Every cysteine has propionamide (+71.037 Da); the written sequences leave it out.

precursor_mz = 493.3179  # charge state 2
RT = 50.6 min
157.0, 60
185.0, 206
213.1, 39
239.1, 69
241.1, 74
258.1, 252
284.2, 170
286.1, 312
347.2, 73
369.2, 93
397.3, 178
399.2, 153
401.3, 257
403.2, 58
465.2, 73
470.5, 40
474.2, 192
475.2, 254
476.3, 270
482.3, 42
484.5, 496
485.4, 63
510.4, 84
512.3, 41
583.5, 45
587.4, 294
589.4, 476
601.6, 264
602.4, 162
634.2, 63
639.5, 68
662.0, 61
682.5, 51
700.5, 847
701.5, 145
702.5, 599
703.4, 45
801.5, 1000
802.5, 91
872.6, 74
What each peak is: y3 +SLK (347.2) | y4 +E (476.3) | y5 +L (589.4) | y6 +I (702.5) | y7 +V (801.5) | y7^2+ (401.3) | y8 +A (872.6) | b2 +LA (185.0) | b3 +V (284.2) | b4 +I (397.3) | b5 +L (510.4) | b6 +E (639.5) | a2 (157.0) | a4 (369.2) | precursor-H2O^2+ (484.5) | y6 isotope (703.4) | y7 isotope (802.5)
Sequences that fit:
#1 LAVILESLK - 99%
Modifications: none
Calculated monoisotopic mass: 984.6219 Da
Error: -0.7 ppm
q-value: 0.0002
Order taken from the database: S7-K9

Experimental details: Experimental condition: run type: fraction series; organism: Methanosaeta and Candidatus Velamenicoccus archaeovorus (enrichment culture); material: cells; medium: methanogenic medium with limonene as carbon source; extract: 10 000 S pellet (10kS cells); fraction: gel slice 02. Protease for the digest: trypsin. MS instrument: LTQ Orbitrap Velos | fragmentation: CID. Fragment masses are of low resolution, good to about 0.5 m/z.